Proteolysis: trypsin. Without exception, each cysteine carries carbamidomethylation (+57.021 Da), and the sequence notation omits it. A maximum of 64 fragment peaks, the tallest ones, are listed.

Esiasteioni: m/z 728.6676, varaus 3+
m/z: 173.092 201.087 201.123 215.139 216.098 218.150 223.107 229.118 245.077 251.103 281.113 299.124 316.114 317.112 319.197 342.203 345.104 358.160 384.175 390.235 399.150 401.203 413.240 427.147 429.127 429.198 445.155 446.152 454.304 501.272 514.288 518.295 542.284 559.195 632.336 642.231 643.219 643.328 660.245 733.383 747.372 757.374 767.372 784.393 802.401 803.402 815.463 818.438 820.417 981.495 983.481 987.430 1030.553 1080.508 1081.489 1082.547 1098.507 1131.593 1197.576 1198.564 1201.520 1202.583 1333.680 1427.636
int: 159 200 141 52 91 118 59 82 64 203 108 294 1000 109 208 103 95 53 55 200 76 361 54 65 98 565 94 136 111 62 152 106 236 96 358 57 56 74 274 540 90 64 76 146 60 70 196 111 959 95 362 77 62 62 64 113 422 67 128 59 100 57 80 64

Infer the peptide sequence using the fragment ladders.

The precursor's neutral mass is 2182.981 Da, given m/z 728.6676 and charge 3+.

y-ion series, C-terminus onward, starting at 19.018 (water plus a proton):
y2 218.150: +199.132 = possibly A + K (order not shown)
y3 319.197: +101.047 = T
y4 390.235: +71.038 = A
y5 518.295: +128.060 = Q
y6 632.336: +114.041 = N
y7 733.383: +101.047 = T
y8 820.417: +87.034 = S
y9 983.481: +163.064 = Y
y10 1098.507: +115.026 = D
y11 1197.576: +99.069 = V
y13 1427.636: +230.060 = possibly D + D
Remainder from the last y ion to MH+: 756.35 = unidentified residues

We read the b series from the N-terminus, starting from a proton (1.007):
b2 201.087: +200.080 = possibly A + E (order not shown)
b3 316.114: +115.027 = D
b4 429.198: +113.084 = L/I
b5 542.284: +113.086 = L/I
b6 643.328: +101.044 = T
b7 757.374: +114.046 = N
b9 987.430: +230.056 = possibly D + D
b11 1201.520: +214.090 = possibly D + V (order not shown)

Putting the steps together: <gap 200.080>DLLTN<gap 230.056>VDYSTNQAT<gap 199.132>. This is not a full sequence. Any L could be I.

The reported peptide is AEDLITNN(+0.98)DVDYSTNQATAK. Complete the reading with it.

200.080 Da is AE, whose residues add up to 200.080.
230.056 Da is N(+0.98)D, whose residues add up to 230.054.
199.132 Da is AK, whose residues add up to 199.132.
The peptide's calculated mass is 2182.987 Da.

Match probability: 0.90
Could also be: AEDLITN(+0.98)NDVDYSTNQATAK (0.10)
Peaks accounted for for the first candidate: 218.150 y2 +AK; 319.197 y3 +T; 390.235 y4 +A; 518.295 y5 +Q; 632.336 y6 +N; 733.383 y7 +T; 820.417 y8 +S; 983.481 y9 +Y; 1098.507 y10 +D; 1197.576 y11 +V; 1427.636 y13 +N(+0.98)D; 201.087 b2 +AE; 316.114 b3 +D; 429.198 b4 +L; 542.284 b5 +I; 643.328 b6 +T; 757.374 b7 +N; 987.430 b9 +N(+0.98)D; 1201.520 b11 +VD; 201.123 y2-17; 501.272 y5-17; 802.401 y8-18; 1081.489 y10-17; 173.092 a2; 401.203 a4; 514.288 a5; 215.139 internal-IT; 216.098 internal-TN; 223.107 internal-YS-28; 229.118 internal-DL; 245.077 internal-ED; 251.103 internal-YS; 342.203 internal-DLI; 345.104 internal-NN(+0.98)D; 358.160 internal-EDL; 445.155 internal-N(+0.98)DVD; 446.152 internal-TNN(+0.98)D